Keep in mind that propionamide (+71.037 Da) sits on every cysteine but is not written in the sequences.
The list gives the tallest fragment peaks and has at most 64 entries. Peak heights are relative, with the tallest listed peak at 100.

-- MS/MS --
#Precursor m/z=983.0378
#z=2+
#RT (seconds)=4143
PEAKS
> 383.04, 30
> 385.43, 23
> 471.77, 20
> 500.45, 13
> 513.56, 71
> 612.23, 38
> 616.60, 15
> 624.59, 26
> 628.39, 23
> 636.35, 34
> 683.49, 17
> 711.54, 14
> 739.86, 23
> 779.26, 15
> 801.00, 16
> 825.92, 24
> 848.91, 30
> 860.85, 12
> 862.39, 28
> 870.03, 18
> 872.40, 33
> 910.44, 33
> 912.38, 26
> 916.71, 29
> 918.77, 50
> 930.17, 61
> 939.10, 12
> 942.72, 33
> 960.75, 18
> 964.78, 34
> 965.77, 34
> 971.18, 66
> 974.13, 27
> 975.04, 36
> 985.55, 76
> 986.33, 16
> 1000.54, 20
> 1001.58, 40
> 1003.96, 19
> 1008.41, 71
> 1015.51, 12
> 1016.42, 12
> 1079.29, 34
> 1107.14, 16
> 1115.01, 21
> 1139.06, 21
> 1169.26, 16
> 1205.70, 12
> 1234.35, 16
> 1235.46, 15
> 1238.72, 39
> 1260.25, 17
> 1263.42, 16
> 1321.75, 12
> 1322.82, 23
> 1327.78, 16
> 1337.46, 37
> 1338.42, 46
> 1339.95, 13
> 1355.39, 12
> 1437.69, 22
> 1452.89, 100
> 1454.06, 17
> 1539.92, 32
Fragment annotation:
  513.56 y4
  628.39 y5
  870.03 y16++
  974.13 precursor-H2O++
  1008.41 b10
  1238.72 b12
  1321.75 y11
  1452.89 b14
  1454.06 b14 M+1
Peptide candidates:
1. IISGGTDNHIVMVDLRPK (90%)
Mods: none
Share of listed intensity explained: 21%
Backbone bonds with an ion: 6 of 17
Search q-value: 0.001
Protein match: 2-methylserine hydroxymethyltransferase (mshmt, A0A4P9CD53)
Measured neutral mass: 1964.061 Da

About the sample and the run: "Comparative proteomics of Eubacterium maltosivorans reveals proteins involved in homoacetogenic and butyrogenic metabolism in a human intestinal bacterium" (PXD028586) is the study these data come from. This sample is of Eubacterium maltosivorans origin. Cells harvested at late exponential phase; in-stage-tip preparation with DTT reduction, acrylamide alkylation, on-tip trypsin digestion on C18 membranes; nanoLC-MS/MS on an LTQ-Orbitrap XL. The sample: material: cells; time: late exponential phase. Digestion: trypsin. Frag. method: CID. Low-resolution MS/MS; allow 0.5 m/z on fragment masses.